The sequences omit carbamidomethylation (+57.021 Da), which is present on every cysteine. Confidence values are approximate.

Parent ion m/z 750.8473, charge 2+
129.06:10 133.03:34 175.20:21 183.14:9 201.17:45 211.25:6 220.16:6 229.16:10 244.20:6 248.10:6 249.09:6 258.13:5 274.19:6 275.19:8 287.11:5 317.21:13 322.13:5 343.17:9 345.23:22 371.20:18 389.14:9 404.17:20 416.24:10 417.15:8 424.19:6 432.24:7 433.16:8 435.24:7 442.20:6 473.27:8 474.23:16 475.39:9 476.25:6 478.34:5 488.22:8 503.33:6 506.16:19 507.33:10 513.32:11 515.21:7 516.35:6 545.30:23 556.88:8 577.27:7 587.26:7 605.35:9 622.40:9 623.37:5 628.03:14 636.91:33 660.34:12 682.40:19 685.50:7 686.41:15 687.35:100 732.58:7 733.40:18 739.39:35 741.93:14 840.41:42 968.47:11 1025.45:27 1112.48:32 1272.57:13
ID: EVCSGQTGHAEAVR 0.99
Modified residues: only the fixed ones; Chemical formula: C59H97N21O23S; Monoisotopic mass: 1499.6787 Da; Mass error: +0.9 ppm; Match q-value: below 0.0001; Residues the ladder does not order: none
Peaks accounted for: y1 at 175.20, a2 at 201.17, b2-H2O at 211.25, b2 at 229.16, y2 at 274.19, y3 at 345.23, b3-H2O at 371.20, b3 at 389.14, y4 at 474.23, y10 2+ at 513.32, b5-H2O at 515.21, y5 at 545.30, y11 2+ at 556.88, y12-H2O 2+ at 628.03, y12 2+ at 636.91, y6 at 682.40, y13 2+ at 686.41, y7 at 739.39, parent-H2O 2+ at 741.93, y8 at 840.41, y9 at 968.47, y10 at 1025.45, y11 at 1112.48, y12 at 1272.57

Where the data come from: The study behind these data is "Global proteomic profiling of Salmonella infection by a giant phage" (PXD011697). Species sampled: Salmonella phage SPN3US. Sample conditions: material: cells; medium: M9CA medium with glucose. Protease: trypsin. Acquisition was done on Orbitrap Fusion Lumos. The fragment scans are low resolution (about ±0.5 m/z).